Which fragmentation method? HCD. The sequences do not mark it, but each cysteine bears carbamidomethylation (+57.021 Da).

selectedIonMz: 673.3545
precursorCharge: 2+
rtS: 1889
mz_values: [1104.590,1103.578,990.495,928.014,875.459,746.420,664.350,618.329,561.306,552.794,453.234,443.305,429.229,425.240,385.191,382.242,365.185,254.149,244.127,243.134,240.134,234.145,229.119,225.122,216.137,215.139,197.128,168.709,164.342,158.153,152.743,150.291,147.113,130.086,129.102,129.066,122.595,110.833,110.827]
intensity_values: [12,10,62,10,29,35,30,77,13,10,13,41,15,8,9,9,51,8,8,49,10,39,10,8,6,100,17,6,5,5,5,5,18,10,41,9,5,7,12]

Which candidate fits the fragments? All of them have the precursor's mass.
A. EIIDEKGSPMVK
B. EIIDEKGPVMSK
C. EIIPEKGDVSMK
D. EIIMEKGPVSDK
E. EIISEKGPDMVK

B
Matched b and y fragment ions: 8 for A, 10 for B, 5 for C, 4 for D and 4 for E.

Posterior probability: 0.99
Fragment annotation: 215.139: a_2 | 618.329: y_6 | 990.495: y_9 | 365.185: y_3 | 243.134: b_2 | 129.102: y_1-18 | 234.145: y_2 | 746.420: y_7 | 664.350: prec-18^2 | 875.459: y_8 | 147.113: y_1 | 197.128: int PV | 429.229: y_8-18^2 | 453.234: b_4-18 | 561.306: y_5 | 1104.590: y_10 isotope | 130.086: y_1-17 | 229.119: int ID | 1103.578: y_10 | 385.191: int GPVM | 382.242: int KGPV | 225.122: b_2-18 | 254.149: int GPV | 216.137: y_2-18